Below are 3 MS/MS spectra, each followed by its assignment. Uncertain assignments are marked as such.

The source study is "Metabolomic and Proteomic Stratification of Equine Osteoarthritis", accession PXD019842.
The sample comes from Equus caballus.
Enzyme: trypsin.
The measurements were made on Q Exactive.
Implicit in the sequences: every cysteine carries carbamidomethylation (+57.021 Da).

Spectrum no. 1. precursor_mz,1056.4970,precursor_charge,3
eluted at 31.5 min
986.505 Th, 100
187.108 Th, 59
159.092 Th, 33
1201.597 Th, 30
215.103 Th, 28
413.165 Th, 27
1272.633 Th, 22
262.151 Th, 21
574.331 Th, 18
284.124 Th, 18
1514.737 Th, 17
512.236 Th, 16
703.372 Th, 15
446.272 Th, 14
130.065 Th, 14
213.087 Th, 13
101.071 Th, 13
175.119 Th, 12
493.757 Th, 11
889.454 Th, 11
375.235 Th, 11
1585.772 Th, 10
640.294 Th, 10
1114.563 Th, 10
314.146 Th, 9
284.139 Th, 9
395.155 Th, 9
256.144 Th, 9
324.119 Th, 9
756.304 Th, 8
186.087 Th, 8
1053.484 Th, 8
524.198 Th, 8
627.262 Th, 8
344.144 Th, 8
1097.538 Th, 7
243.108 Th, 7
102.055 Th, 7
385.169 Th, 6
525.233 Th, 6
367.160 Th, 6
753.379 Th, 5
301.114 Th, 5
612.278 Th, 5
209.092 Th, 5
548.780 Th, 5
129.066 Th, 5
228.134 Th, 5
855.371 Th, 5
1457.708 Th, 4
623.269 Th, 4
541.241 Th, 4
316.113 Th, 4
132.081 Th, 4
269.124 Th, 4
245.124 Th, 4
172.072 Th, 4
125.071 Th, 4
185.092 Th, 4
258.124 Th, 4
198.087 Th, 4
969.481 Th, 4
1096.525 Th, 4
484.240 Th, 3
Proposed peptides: not identified

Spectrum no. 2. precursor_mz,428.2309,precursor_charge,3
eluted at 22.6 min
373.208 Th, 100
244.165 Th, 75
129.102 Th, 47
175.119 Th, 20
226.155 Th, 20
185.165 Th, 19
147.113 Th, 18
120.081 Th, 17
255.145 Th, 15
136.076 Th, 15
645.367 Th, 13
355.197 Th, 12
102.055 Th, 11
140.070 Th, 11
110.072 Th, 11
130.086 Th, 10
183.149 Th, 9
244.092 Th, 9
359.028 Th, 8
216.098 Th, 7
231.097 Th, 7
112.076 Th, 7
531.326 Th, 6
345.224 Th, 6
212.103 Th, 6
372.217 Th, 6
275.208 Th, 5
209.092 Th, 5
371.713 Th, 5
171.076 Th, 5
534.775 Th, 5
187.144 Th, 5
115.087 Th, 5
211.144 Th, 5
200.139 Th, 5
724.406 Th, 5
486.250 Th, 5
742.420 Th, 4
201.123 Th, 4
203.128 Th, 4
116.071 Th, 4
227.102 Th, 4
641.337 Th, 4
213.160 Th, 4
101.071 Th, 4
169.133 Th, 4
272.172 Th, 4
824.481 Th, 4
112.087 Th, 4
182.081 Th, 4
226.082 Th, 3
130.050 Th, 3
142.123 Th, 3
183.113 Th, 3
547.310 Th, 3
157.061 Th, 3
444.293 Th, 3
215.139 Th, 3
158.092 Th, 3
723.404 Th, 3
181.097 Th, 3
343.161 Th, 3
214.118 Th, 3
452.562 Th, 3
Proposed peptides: no peptide assigned

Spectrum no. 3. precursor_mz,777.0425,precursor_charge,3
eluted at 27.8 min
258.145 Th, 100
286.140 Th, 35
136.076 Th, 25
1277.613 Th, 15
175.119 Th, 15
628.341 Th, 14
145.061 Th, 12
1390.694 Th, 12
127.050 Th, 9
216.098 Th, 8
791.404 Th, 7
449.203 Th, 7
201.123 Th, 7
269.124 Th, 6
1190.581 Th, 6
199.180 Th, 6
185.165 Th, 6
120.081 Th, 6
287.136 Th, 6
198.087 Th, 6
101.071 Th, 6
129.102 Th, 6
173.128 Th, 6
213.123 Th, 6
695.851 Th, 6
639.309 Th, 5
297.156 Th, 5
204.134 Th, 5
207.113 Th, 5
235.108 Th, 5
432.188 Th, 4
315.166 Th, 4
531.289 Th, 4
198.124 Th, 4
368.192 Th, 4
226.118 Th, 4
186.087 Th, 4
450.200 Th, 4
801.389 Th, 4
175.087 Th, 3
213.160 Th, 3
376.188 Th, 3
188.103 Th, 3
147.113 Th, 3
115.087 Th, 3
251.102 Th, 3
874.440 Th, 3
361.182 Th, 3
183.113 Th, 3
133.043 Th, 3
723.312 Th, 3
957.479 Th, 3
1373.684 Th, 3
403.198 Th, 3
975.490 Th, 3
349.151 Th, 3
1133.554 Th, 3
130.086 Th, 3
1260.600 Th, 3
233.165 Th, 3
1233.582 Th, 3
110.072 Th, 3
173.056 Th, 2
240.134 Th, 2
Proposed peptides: unidentified